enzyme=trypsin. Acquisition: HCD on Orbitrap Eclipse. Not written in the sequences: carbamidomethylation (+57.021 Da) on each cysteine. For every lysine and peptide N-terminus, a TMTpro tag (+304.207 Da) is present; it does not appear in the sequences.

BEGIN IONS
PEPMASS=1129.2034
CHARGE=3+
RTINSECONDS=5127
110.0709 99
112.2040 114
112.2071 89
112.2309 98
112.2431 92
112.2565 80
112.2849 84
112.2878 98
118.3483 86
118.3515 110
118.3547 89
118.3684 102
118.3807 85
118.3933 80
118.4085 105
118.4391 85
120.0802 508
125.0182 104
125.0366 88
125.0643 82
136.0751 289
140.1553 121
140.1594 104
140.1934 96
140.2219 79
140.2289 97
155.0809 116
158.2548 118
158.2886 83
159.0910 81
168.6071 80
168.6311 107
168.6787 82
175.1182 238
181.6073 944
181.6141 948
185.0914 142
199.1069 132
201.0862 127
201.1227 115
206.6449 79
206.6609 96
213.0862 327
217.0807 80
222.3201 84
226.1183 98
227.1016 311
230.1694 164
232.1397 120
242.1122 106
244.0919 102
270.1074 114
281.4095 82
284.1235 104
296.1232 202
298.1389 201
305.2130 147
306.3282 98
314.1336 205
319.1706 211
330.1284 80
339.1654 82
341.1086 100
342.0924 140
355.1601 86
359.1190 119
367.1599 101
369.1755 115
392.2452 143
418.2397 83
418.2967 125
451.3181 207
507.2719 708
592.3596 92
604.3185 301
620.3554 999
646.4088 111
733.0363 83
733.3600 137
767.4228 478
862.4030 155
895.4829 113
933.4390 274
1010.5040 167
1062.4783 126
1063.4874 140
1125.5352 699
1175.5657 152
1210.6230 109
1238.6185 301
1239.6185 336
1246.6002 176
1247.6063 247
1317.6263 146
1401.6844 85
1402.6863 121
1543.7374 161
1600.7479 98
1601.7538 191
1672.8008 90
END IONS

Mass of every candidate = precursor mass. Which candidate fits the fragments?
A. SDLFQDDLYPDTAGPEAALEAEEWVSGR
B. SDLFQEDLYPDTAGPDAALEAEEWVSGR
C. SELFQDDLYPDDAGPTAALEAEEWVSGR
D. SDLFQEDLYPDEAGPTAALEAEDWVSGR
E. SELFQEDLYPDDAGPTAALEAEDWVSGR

Selected: A, SDLFQDDLYPDTAGPEAALEAEEWVSGR.

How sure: high, 99%
Labelled peaks: 120.08 -> imm(F) | 136.08 -> imm(Y) | 155.08 -> int GP | 159.09 -> imm(W) | 175.12 -> y1+ | 185.09 -> int PD-CO | 199.11 -> int PE-CO | 201.09 -> int EA | 213.09 -> int PD | 217.08 -> int DT | 226.12 -> int AGP | 227.10 -> int PE | 232.14 -> y2+ | 244.09 -> int QD | 284.12 -> int GPE | 296.12 -> int PDT-H2O | 298.14 -> int PEA | 305.21 -> intact tag | 314.13 -> int PDT | 319.17 -> y3+ | 330.13 -> int EAE | 355.16 -> int AGPE | 359.12 -> int QDD | 369.18 -> int PEAA | 392.25 -> b1+ | 418.24 -> y4+ | 507.27 -> b2+ | 592.36 -> a3+ | 604.32 -> y5+ | 620.36 -> b3+ | 733.36 -> y6+ | 767.42 -> b4+ | 862.40 -> y7+ | 895.48 -> b5+ | 933.44 -> y8+ | 1010.50 -> b6+ | 1062.48 -> y9+ | 1063.49 -> y9+ M+1 | 1125.54 -> b7+ | 1175.57 -> y10+ | 1210.62 -> a8+ | 1238.62 -> b8+ | 1239.62 -> b8+ M+1 | 1246.60 -> y11+ | 1247.61 -> y11+ M+1 | 1401.68 -> b9+ | 1402.69 -> b9+ M+1 | 1543.74 -> y14+ | 1600.75 -> y15+